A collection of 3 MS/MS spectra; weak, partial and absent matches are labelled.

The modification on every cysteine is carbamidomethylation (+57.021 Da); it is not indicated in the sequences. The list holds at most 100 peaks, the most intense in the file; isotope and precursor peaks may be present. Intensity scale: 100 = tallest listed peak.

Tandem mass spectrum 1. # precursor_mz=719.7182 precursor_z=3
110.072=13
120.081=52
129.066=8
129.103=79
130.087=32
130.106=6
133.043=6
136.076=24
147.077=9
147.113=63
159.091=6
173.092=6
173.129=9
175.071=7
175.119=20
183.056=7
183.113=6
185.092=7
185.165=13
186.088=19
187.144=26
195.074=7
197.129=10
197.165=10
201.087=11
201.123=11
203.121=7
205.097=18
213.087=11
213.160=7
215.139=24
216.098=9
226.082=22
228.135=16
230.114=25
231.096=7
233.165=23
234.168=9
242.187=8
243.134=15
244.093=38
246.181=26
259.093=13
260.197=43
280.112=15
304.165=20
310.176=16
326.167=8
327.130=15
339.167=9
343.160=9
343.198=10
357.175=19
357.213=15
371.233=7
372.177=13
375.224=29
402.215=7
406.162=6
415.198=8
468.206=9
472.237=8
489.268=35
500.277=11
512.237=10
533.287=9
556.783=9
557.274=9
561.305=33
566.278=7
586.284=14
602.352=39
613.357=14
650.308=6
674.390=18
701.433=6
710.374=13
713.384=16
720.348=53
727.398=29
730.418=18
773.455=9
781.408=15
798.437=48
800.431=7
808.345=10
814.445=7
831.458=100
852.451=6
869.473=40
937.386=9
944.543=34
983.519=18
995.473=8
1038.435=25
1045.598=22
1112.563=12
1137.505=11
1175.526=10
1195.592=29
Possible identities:
- KIEELNAANETITQLNEVK (99%)
What each peak is: y1-H2O at 129.10 | y1-NH3 at 130.09 | y1-H2O 13C at 130.11 | y1 at 147.11 | int(NA) at 186.09 | int(TI-CO) at 187.14 | int(TI-H2O) at 197.13 | int(ET-H2O) at 213.09 | int(TI) at 215.14 | int(NE-CO) at 216.10 | int(NE-H2O) at 226.08 | int(LN) at 228.14 | int(TQ) at 230.11 | int(ET) at 231.10 | b2 at 242.19 | int(IE) at 243.13 | int(NE) at 244.09 | y2 at 246.18 | int(EE) at 259.09 | int(ELN-H2O) at 339.17 | int(NEV) at 343.16 | int(ITQ) at 343.20 | int(ELN) at 357.18 | y3-H2O at 357.21 | b3 at 371.23 | int(IEE) at 372.18 | y3 at 375.22 | y4-NH3 at 472.24 | y4 at 489.27 | b4 at 500.28 | b10++ at 556.78 | y5 at 602.35 | b5 at 613.36 | b6-NH3 at 710.37 | y6-NH3 at 713.38 | b6 at 727.40 | b7-NH3 at 781.41 | b7 at 798.44 | y7 at 831.46 | b8-NH3 at 852.45 | b8 at 869.47 | y8 at 944.54 | b9 at 983.52 | y9 at 1045.60 | b10 at 1112.56 | b11-H2O at 1195.59

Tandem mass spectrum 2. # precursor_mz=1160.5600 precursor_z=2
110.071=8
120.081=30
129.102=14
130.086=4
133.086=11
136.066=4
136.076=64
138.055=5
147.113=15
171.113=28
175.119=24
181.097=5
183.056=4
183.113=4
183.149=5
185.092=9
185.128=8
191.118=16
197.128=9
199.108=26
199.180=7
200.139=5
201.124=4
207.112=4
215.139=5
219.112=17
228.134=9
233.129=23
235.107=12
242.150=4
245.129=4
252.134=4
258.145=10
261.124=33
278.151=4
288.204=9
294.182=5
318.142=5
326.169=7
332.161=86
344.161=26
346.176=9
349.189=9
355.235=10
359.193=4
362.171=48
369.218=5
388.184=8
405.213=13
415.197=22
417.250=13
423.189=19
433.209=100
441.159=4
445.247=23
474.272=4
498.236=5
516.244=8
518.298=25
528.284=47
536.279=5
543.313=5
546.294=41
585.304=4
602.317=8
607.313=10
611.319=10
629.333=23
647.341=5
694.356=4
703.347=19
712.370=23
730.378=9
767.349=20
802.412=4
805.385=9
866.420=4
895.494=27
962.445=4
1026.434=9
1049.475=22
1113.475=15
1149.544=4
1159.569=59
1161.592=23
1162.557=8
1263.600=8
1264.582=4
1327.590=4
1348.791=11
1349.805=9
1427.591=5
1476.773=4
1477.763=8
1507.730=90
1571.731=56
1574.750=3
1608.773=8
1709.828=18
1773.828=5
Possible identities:
- TPYALTTPFTLSCVCALM(ox)EK selected as M+1 (99%)
What each peak is: imm(F) at 120.08 | y1-H2O at 129.10 | y1-NH3 at 130.09 | imm(Y) at 136.08 | y1 at 147.11 | a2 at 171.11 | b2-H2O at 181.10 | int(LS-H2O) at 183.11 | int(AL) at 185.13 | int(LT-H2O) at 197.13 | b2 at 199.11 | int(LS) at 201.12 | int(YA-CO) at 207.11 | int(LT) at 215.14 | int(PY-CO) at 233.13 | int(YA) at 235.11 | int(PF) at 245.13 | y2-H2O at 258.15 | int(PY) at 261.12 | int(PYA) at 332.16 | b3-H2O at 344.16 | int(TPF) at 346.18 | y3-CH4SO at 359.19 | b3 at 362.17 | a4 at 405.21 | b4-H2O at 415.20 | y3 at 423.19 | b4 at 433.21 | int(PYAL) at 445.25 | a5 at 518.30 | b5-H2O at 528.28 | y4 at 536.28 | y5-CH4SO at 543.31 | b5 at 546.29 | y5 at 607.31 | b6-H2O at 629.33 | b6 at 647.34 | y6-CH4SO at 703.35 | b7-H2O at 730.38 | y6 at 767.35 | y7-CH4SO at 802.41 | y7 at 866.42 | y8-CH4SO at 962.45 | y8 at 1026.43 | y9-CH4SO at 1049.48 | y9 at 1113.48 | y10-CH4SO at 1162.56 | y13-CH4SO at 1507.73 | y13 at 1571.73 | y14-CH4SO at 1608.77 | y15-CH4SO at 1709.83 | y15 at 1773.83

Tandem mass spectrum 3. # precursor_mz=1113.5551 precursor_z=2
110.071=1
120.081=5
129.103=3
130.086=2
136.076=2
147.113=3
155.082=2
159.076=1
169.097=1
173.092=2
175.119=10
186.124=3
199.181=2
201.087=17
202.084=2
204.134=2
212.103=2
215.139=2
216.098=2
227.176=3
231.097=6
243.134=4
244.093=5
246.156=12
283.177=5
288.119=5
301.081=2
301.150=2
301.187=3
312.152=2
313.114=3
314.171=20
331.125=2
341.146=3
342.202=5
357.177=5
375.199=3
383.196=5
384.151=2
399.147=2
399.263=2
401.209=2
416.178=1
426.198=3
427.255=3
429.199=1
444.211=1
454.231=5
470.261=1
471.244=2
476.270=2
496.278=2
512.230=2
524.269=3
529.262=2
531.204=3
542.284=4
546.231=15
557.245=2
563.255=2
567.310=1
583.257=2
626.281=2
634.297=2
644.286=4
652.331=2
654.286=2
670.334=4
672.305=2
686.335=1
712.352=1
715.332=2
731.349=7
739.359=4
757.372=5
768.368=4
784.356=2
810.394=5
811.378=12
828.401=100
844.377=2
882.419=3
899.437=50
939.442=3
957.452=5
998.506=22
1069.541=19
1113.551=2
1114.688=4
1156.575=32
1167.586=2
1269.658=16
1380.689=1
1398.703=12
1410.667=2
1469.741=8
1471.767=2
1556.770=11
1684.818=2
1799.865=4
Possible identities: no reliable match

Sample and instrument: Species listed for the study: Spodoptera frugiperda and Trichoplusia ni. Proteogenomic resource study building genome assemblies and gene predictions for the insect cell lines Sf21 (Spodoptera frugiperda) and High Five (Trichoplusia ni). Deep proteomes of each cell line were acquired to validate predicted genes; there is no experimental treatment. Proteins were proteolysed with trypsin. Processing: isotope clusters collapsed and converted to charge 1; other peaks left as measured.